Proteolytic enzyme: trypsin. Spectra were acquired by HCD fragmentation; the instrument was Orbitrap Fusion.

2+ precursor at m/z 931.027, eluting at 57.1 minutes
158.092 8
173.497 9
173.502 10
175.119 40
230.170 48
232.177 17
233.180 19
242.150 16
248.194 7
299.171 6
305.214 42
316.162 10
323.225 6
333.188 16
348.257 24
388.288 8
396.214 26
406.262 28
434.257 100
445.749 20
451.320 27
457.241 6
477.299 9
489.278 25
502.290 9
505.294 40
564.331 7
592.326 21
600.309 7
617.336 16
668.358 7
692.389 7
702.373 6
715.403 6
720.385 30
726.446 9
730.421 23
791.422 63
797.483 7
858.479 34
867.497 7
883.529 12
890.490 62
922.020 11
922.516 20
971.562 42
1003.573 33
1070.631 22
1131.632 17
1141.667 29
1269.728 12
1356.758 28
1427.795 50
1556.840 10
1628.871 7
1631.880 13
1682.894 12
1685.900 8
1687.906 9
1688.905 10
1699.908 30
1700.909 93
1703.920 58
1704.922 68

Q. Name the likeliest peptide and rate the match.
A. (+304.21)-EASQAVIQLQGVSAR
Match confidence: almost certain

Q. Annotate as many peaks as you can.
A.
ion	m/z
b1	434.26
b5	791.42
b6	890.49
y14	1427.80
y9	971.56
tag ion	305.21
b2	505.29
y1	175.12
y8	858.48
b7	1003.57
b4	720.39
y11	1141.67
y13	1356.76
a1	406.26
y5	489.28
y7	730.42
y10	1070.63
b3	592.33
prec-NH3(2+)	922.52
b8	1131.63
y6	617.34
internal IQ	242.15
y3	333.19
y12	1269.73
prec-H2O(2+)	922.02
y3-NH3	316.16
a2	477.30
y1-NH3	158.09
a4	692.39
a3	564.33
y6-NH3	600.31
internal QAV	299.17
b4-H2O	702.37

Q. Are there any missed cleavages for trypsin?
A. No missed cleavages.

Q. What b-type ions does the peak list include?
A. b1, b2, b3, b4, b5, b6, b7 and b8.